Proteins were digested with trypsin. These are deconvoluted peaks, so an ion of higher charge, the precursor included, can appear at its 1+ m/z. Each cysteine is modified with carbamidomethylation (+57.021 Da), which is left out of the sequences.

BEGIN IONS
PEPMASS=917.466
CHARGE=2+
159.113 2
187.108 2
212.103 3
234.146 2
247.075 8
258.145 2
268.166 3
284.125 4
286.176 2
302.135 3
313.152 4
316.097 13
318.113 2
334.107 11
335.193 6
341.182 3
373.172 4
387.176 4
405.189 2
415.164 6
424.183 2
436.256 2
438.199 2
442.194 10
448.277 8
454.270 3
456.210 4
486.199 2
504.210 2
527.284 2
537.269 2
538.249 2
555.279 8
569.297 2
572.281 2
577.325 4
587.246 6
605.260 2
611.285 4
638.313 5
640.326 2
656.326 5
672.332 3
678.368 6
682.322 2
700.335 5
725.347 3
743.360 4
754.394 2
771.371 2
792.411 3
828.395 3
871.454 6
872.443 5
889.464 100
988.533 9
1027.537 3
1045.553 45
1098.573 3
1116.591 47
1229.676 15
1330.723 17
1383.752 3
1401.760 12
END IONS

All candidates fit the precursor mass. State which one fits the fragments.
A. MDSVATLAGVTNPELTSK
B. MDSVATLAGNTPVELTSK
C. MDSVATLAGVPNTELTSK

C
Count the b and y ions that match: 15 for A, 14 for B and 17 for C.

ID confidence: confident
Identified fragments: SV-CO internal at 159.113 | SV internal at 187.108 | PN internal at 212.103 | y2 at 234.146 | b2 at 247.075 | SVA internal at 258.145 | ATL-H2O internal at 268.166 | DSV-H2O internal at 284.125 | ATL internal at 286.176 | DSV internal at 302.135 | PNT internal at 313.152 | b3-H2O at 316.097 | b3 at 334.107 | y3 at 335.193 | DSVA internal at 373.172 | b4-H2O at 415.164 | PNTE internal at 442.194 | y4 at 448.277 | b5-H2O at 486.199 | b5 at 504.210 | PNTEL internal at 555.279 | y5 at 577.325 | b6-H2O at 587.246 | b6 at 605.260 | PNTELT internal at 656.326 | y6 at 678.368 | b7-H2O at 700.335 | b8-H2O at 771.371 | y7 at 792.411 | b9-H2O at 828.395 | y8-H2O at 871.454 | y8-NH3 at 872.443 | y8 at 889.464 | y9 at 988.533 | y10-H2O at 1027.537 | y10 at 1045.553 | y11-H2O at 1098.573 | y11 at 1116.591 | y12 at 1229.676 | y13 at 1330.723 | y14-H2O at 1383.752 | y14 at 1401.760